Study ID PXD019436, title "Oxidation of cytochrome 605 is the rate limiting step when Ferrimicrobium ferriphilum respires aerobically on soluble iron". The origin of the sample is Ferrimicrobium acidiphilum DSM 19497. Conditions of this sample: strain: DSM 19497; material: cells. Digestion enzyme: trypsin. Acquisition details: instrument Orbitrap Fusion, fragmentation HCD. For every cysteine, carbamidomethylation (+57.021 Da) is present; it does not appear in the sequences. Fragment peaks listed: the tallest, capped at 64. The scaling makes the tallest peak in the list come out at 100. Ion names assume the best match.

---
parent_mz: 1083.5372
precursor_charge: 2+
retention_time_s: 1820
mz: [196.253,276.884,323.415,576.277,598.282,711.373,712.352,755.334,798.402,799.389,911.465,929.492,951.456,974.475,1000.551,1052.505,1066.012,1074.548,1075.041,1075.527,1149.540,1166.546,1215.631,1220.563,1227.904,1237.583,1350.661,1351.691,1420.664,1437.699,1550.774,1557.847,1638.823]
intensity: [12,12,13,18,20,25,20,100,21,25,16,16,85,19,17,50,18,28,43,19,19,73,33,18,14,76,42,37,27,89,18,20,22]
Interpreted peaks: none
Matches: not identified
Observed mass: 2165.060 Da